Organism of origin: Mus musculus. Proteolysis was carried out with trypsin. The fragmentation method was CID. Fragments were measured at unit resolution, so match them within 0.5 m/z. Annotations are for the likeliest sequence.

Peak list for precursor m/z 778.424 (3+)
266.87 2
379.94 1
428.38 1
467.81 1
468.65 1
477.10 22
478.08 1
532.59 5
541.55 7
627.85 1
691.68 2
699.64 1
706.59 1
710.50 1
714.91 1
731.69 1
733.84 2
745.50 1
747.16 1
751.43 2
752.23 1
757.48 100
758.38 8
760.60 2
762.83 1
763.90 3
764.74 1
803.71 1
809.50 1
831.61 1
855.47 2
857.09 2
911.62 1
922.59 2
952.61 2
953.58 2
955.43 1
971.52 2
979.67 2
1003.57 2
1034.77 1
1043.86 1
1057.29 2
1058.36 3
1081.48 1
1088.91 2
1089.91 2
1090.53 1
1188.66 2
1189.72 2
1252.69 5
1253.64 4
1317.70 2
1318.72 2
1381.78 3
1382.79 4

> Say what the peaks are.
477.10 y6^2, 1252.69 b10, 1381.78 b11, 266.87 y2^2

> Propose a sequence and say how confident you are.
[TMT6plex]-VSM[Oxidation]FVLGTGDEPPPEK[TMT6plex]R (confident, 99%)

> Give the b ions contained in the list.
b10 and b11.